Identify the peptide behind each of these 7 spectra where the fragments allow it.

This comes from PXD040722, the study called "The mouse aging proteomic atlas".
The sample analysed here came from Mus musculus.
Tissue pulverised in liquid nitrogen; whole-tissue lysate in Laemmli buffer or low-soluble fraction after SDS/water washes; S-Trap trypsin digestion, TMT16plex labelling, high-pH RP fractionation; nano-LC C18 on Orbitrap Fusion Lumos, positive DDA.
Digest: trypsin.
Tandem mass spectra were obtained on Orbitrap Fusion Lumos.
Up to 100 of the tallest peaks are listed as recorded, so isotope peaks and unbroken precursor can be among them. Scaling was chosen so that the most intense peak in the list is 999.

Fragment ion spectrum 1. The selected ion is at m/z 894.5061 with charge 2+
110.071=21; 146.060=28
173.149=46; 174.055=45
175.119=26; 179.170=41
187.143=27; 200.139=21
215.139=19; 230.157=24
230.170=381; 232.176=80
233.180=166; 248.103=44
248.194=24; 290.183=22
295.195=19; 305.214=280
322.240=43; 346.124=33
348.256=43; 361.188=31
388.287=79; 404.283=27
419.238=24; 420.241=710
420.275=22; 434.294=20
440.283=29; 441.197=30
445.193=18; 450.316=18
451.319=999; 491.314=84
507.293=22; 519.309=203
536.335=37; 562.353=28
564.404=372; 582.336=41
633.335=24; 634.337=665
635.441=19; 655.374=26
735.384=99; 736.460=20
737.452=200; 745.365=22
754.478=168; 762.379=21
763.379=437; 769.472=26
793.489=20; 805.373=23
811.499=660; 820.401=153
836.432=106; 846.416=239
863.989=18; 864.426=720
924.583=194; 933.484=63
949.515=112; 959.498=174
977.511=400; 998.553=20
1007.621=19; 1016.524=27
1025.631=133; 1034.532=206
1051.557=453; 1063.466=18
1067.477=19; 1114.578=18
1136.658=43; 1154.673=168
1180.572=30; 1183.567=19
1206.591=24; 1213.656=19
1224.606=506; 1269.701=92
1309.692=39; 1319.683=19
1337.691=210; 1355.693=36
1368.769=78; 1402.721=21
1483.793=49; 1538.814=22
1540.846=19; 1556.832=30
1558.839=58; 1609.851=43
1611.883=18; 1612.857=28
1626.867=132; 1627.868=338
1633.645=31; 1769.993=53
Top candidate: [+304.2071]-DVDETIGW[+3.9949]IK[+304.2071]
Confidence: probable
Fragment assignments:
mz,ion
451.32,y1
564.40,y2
754.48,y3
811.50,y4
924.58,y5
1025.63,y6
1154.67,y7
1269.70,y8
1368.77,y9
420.24,b1
519.31,b2
634.34,b3
763.38,b4
864.43,b5
977.51,b6
1034.53,b7
1224.61,b8
1337.69,b9
434.29,y1-NH3
737.45,y3-NH3
793.49,y4-H2O
1007.62,y6-H2O
1136.66,y7-H2O
745.37,b4-H2O
846.42,b5-H2O
959.50,b6-H2O
1016.52,b7-H2O
1206.59,b8-H2O
1319.68,b9-H2O
491.31,a2
735.38,a4
836.43,a5
949.52,a6
1309.69,a9
187.14,int. TI-CO
215.14,int. TI
248.10,int. GW[+3.9949]
346.12,int. DET
361.19,int. IGW[+3.9949]
445.19,int. VDET
305.21,whole tag

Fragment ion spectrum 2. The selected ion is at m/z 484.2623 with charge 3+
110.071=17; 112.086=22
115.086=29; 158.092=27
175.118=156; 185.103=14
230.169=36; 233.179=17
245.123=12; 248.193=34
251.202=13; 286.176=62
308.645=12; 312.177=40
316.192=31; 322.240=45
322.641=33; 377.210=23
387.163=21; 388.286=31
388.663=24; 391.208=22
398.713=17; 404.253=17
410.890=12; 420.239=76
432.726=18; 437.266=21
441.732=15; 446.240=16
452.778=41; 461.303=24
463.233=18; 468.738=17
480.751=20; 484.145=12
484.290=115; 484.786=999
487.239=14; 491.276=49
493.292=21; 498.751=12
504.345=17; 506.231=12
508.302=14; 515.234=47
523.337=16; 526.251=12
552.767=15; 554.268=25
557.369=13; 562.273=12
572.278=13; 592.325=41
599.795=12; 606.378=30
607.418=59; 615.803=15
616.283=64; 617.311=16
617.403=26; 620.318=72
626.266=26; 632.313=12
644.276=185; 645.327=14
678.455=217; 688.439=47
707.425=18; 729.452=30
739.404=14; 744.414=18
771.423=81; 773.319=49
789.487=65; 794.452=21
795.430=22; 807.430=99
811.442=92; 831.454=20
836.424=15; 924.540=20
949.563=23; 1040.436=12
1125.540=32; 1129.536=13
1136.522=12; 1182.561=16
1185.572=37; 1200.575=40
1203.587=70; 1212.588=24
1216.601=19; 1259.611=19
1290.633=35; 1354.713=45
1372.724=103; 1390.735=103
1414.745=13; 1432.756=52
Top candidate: [+304.2071]-DAEEAK[+304.2071]R, carrying an aluminium ion in place of three protons (+23.958 Da) at an undetermined site
Confidence: probable
Fragment assignments:
mz,ion
175.12,y1
607.42,y2
678.46,y3
404.25,y4 2+
480.75,y5 2+
420.24,b1
491.28,b2
644.28,b3
773.32,b4
158.09,y1-NH3
789.49,y4-H2O
626.27,b3-H2O
616.28,a3
112.09,Imm-R-NH3

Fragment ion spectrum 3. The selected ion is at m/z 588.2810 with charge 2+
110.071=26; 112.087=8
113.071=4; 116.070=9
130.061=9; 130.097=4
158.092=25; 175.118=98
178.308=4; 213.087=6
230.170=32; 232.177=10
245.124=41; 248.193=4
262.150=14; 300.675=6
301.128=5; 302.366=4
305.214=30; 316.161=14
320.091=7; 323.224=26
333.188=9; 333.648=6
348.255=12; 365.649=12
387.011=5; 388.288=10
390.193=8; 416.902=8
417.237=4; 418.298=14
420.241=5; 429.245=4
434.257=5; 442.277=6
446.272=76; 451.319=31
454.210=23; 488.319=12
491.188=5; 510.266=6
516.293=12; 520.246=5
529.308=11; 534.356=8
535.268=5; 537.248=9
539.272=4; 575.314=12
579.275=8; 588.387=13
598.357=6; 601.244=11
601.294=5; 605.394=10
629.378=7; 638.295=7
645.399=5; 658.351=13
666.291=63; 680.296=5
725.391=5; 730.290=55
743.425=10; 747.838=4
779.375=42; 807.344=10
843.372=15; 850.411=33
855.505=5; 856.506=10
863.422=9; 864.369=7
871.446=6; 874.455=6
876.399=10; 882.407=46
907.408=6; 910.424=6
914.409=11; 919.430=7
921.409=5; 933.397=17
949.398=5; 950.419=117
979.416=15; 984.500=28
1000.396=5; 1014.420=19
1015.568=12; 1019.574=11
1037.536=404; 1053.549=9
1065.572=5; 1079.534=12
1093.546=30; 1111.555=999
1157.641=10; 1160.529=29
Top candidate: [+304.2071]-C[+45.9877]M[+15.9949]ELASR
Confidence: probable
Fragment assignments:
mz,ion
175.12,y1
262.15,y2
333.19,y3
446.27,y4
575.31,y5
454.21,b1
601.24,b2
730.29,b3
843.37,b4
914.41,b5
158.09,y1-NH3
245.12,y2-NH3
316.16,y3-NH3
429.25,y4-NH3
658.35,y6-CH4SO
537.25,b2-CH4SO
666.29,b3-CH4SO
779.38,b4-CH4SO
850.41,b5-CH4SO
579.28,parent-H2O 2+
112.09,Imm-R-NH3
305.21,whole tag

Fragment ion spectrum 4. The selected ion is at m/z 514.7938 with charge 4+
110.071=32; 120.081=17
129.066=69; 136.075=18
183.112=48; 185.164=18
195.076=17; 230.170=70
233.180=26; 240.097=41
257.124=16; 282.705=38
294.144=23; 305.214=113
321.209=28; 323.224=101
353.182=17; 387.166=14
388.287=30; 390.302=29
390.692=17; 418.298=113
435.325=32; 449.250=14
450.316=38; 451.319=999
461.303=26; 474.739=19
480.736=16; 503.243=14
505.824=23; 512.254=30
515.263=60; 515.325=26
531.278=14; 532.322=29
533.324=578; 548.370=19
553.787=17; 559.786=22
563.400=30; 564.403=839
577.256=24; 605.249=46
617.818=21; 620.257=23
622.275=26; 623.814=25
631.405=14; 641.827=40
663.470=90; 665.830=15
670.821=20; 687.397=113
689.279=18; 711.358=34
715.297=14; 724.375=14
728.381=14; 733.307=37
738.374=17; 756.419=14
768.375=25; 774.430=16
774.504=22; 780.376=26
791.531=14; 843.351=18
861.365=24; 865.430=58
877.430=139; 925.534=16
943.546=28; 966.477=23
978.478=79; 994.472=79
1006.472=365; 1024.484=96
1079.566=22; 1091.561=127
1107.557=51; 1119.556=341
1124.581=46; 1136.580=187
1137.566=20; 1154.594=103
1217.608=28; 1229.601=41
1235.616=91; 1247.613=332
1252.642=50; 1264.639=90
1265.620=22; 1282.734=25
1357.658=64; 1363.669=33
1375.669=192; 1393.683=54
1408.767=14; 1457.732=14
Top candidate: [+304.2071]-LDPGSPELQQVLK[+304.2071] + an aluminium ion in place of three protons (+23.958 Da) (site open)
Confidence: probable
Fragment assignments:
mz,ion
451.32,y1
564.40,y2
282.71,y2 2+
663.47,y3
791.53,y4
1282.73,y8
418.30,b1
533.32,b2
687.40,b4
774.43,b5
1024.48,b7
1137.57,b8
1265.62,b9
1393.68,b10
774.50,y4-NH3
1408.77,y10-H2O
756.42,b5-H2O
1006.47,b7-H2O
1119.56,b8-H2O
1247.61,b9-H2O
1375.67,b10-H2O
390.30,a1
257.12,int. QQ
605.25,int. PGSPE[+23.9581]L
620.26,int. PE[+23.9581]LQQ
305.21,whole tag

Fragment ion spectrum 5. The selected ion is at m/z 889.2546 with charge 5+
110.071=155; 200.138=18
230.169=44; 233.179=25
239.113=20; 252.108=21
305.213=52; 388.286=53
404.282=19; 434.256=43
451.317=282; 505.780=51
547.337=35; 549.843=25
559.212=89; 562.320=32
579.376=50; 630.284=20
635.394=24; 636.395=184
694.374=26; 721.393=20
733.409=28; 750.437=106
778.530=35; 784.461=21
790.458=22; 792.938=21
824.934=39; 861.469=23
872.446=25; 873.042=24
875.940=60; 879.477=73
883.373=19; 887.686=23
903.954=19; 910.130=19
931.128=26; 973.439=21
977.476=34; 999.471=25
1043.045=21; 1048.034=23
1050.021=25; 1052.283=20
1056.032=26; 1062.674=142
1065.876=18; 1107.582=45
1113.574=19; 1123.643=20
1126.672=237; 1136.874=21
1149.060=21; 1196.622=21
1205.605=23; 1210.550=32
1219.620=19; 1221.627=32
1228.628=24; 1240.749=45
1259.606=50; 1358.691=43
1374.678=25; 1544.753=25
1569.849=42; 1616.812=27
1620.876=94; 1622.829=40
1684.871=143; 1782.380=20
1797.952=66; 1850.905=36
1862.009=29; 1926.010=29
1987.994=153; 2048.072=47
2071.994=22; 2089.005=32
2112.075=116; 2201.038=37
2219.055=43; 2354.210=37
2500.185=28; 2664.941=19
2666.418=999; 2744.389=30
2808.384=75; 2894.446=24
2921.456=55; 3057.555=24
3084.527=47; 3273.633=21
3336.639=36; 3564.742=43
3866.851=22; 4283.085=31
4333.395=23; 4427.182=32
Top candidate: [+304.2071]-ELM[+15.9949]K[+304.2071]PW[+31.9898]QDLQGEIETHTDIYHNLDENGQK[+304.2071]
Confidence: probable
Fragment assignments:
mz,ion
451.32,y1
579.38,y2
636.40,y3
750.44,y4
879.48,y5
1107.58,y7
1221.63,y8
1358.69,y9
1850.91,y13
1987.99,y14
2089.01,y15
434.26,b1
547.34,b2
694.37,b3
1126.67,b4
721.39,b6 2+
1569.85,b7
1684.87,b8
1797.95,b9
1926.01,b10
2112.08,b12
2354.21,b14
2808.38,b18
2921.46,b19
3084.53,b20
1782.38,b24 2+
733.41,y4-NH3
861.47,y5-H2O
977.48,y6-NH3
1616.81,y11-H2O
2071.99,y15-NH3
2201.04,y16-NH3
2500.19,y19-NH3
1062.67,b4-CH4SO
1620.88,b8-CH4SO
1862.01,b10-CH4SO
2048.07,b12-CH4SO
1048.03,b12-NH3 2+
1219.62,b15-NH3 2+
2744.39,b18-CH4SO
239.11,int. TH
252.11,int. HN
559.21,int. PW[+31.9898]QD
110.07,Imm-H
305.21,whole tag

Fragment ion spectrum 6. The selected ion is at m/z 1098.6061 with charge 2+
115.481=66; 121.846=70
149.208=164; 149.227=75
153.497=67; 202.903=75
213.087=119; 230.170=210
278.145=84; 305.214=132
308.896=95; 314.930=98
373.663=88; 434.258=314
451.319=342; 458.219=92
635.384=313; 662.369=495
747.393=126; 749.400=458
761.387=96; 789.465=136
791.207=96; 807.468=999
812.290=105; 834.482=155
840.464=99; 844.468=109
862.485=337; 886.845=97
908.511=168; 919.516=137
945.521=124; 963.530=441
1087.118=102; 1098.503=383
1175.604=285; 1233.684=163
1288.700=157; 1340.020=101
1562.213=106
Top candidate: [+304.2071]-ELDSITPDITP[+15.9949]GWK[+304.2071]
Confidence: favoured
Could also be: [+304.2071]-ELDSITPDITPGW[+15.9949]K[+304.2071] (outside chance)
Same sequence; the site is what is uncertain.
Fragment assignments, taking the likeliest candidate:
mz,ion
451.32,y1
807.47,y4
908.51,y5
1233.68,y8
434.26,b1
662.37,b3
749.40,b4
862.49,b5
963.53,b6
1175.60,b8
1288.70,b9
844.47,b5-H2O
945.52,b6-H2O
213.09,int. PD
305.21,whole tag

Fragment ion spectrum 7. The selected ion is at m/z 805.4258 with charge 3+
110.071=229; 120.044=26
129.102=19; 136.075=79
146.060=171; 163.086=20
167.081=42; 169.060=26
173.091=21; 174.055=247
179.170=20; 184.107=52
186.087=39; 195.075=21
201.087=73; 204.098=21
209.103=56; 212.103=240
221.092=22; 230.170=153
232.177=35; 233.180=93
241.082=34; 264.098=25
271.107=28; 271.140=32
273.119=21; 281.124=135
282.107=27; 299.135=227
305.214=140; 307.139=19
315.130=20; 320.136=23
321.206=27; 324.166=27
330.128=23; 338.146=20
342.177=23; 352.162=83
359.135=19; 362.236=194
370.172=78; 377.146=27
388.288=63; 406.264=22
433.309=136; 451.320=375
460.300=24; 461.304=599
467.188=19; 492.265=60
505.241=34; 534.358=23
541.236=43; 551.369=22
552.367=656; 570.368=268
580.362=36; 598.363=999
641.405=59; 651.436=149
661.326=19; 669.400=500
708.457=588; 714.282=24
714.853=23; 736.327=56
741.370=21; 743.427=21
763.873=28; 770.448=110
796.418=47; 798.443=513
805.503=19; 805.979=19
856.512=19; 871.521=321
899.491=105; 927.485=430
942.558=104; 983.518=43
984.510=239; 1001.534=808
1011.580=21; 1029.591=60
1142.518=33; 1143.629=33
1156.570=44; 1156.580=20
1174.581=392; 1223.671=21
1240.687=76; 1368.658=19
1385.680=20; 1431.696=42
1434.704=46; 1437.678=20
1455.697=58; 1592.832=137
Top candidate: [+304.2071]-GVHAEEGW[+3.9949]PNSAYGVTK[+304.2071]
Confidence: probable
Fragment assignments:
mz,ion
451.32,y1
552.37,y2
651.44,y3
708.46,y4
871.52,y5
942.56,y6
1029.59,y7
1143.63,y8
1240.69,y9
362.24,b1
461.30,b2
598.36,b3
669.40,b4
798.44,b5
927.49,b6
984.51,b7
1174.58,b8
1385.68,b10
534.36,y2-H2O
1011.58,y7-H2O
1156.57,b8-H2O
1368.66,b10-NH3
433.31,a2
570.37,a3
641.41,a4
770.45,a5
899.49,a6
173.09,int. AE-CO
184.11,int. PN-CO
201.09,int. AE
209.10,int. HA
212.10,int. PN
221.09,int. YG
273.12,int. NSA
281.12,int. PNS-H2O
299.14,int. PNS
320.14,int. HAE-H2O
330.13,int. AEE
338.15,int. HAE
359.14,int. EGW[+3.9949]-H2O
370.17,int. PNSA
377.15,int. EGW[+3.9949]
467.19,int. HAEE
110.07,Imm-H
136.08,Imm-Y
305.21,whole tag